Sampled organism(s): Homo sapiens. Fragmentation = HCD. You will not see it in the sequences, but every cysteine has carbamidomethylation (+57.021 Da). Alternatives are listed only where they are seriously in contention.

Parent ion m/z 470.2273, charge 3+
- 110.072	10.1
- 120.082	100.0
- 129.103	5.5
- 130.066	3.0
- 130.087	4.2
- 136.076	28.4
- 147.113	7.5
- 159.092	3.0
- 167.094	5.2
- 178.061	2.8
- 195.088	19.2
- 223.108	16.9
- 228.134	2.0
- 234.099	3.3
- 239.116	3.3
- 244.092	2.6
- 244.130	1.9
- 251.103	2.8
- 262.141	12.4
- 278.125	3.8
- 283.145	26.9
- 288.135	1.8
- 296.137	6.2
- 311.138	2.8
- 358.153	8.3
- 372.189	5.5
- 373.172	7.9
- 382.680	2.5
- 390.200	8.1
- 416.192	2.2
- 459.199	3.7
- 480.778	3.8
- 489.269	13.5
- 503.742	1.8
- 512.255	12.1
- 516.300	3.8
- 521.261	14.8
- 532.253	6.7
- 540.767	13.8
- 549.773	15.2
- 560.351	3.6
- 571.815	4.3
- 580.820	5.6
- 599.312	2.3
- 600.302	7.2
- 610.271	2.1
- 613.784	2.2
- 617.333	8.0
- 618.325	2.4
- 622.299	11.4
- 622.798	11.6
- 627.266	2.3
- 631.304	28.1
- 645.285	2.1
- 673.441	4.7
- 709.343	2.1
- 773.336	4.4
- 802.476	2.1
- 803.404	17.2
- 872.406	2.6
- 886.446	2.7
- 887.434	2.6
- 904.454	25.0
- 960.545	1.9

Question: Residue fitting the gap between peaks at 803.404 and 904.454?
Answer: The interval measures 101.050 and matches threonine (T), residue mass 101.048.

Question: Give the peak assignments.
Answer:
imm F	120.082
imm Y	136.076
y10++	631.304
a2	283.145
y7	904.454
internal-GH	195.088
y6	803.404
y9++	549.773
y8++	521.261
y9-H2O++	540.767
y4	489.269
y2	262.141
y8-H2O++	512.255
y10-H2O++ 13C	622.798
y10-H2O++	622.299
imm H	110.072
internal-YGH	358.153
y3	390.200
y5	617.333
y3-NH3	373.172
y1	147.113
y5-NH3	600.302
internal-GHT	296.137
y1-H2O	129.103
y3-H2O	372.189
internal-GH-CO	167.094
y1-NH3	130.087
internal-GHT-H2O	278.125
internal-YGHT	459.199
internal-HT	239.116
imm W	159.092
b2	311.138
y7-H2O	886.446
y7-NH3	887.434
internal-QD	244.092
y5-H2O	599.312
internal-TWQ	416.192
internal-QV	228.134
y2-H2O	244.130
internal-TW	288.135

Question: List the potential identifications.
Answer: FYGHTWQVQDK, 0.99

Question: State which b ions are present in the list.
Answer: b2.

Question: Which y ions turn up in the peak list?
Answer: y1, y2, y3, y4, y5, y6, y7, y8, y9 and y10.

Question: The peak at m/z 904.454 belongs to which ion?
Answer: The m/z 904.454 peak is y7, meaning the last 7 residues (TWQVQDK), charge 1+.